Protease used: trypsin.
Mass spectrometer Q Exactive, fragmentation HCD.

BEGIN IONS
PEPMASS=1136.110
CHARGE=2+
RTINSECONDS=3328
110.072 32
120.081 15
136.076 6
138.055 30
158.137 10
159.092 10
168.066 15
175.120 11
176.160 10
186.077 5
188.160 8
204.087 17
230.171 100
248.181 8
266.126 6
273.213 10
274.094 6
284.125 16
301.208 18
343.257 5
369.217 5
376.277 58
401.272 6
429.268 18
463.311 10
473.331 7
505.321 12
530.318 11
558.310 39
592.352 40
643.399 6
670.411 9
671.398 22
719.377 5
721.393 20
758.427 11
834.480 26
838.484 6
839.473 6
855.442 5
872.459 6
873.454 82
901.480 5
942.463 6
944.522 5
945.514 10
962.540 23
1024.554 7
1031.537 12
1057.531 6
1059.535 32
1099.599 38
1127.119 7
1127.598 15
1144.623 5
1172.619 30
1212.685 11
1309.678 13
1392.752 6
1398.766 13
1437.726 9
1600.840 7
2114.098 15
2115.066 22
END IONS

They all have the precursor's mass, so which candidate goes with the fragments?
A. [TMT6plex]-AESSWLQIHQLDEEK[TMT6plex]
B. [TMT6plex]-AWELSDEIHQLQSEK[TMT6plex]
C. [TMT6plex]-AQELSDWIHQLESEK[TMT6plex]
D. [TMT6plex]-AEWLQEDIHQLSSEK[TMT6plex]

Final answer: C, [TMT6plex]-AQELSDWIHQLESEK[TMT6plex]. Per candidate, the matched b and y ions number 6 for A, 4 for B, 20 for C and 4 for D.

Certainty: firm
Assignments: 110.072: imm H; 159.092: imm W; 230.171: intact tag; 266.126: internal HQ; 273.213: a1; 301.208: b1; 376.277: y1; 401.272: a2; 429.268: b2; 505.321: y2; 530.318: a3; 558.310: b3; 592.352: y3; 643.399: a4; 671.398: b4; 719.377: b10^2+; 721.393: y4; 758.427: b5; 834.480: y5; 855.442: b6-18; 873.454: b6; 944.522: y6-18; 945.514: y6-17; 962.540: y6; 1031.537: a7; 1059.535: b7; 1099.599: y7; 1127.598: precursor-17^2+; 1144.623: a8; 1172.619: b8; 1212.685: y8; 1309.678: b9; 1398.766: y9; 1437.726: b10